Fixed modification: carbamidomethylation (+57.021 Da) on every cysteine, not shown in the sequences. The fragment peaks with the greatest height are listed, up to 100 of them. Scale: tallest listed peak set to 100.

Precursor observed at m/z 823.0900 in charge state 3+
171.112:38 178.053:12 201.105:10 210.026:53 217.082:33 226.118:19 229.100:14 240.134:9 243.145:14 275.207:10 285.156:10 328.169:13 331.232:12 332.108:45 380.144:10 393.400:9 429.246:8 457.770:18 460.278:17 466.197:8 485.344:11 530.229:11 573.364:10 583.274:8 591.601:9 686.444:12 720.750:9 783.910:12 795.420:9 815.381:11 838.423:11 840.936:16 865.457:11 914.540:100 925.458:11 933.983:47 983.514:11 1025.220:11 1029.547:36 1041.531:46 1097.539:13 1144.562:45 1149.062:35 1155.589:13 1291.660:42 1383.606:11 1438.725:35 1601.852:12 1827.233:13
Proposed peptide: GLSEDVSVNKFFDDPMLLELAK - 0.99
PTMs: none
Elemental formula: C111H175N25O36S
Mass error: +5.2 ppm
Precursor neutral mass: 2466.248 Da
Residues the ladder does not order: G1-L2, S3-D5, S7-V8, F12-D13, P15-M16, L20-K22
Fragment ions:
mz,ion
171.11,b2
201.11,PM-CO internal
217.08,SE internal
229.10,PM internal
240.13,b3-H2O
243.15,NK internal
331.23,y3
332.11,SED internal
429.25,SVNK internal
457.77,y8(2+)
460.28,y4
573.36,y5
583.27,b6-H2O
686.44,y6
783.91,y13(2+)
840.94,y14(2+)
914.54,y8
925.46,y16-NH3(2+)
933.98,y16(2+)
983.51,y17(2+)
1029.55,y9
1149.06,y20(2+)
1291.66,y11
1438.73,y12

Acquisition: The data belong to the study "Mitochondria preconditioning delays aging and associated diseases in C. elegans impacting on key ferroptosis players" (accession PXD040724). Sample organism: Caenorhabditis elegans. Sample conditions: material: whole worms; extract: tryptic digest of worm lysate. The protein sample was treated with trypsin for digestion. Data were collected on Q Exactive.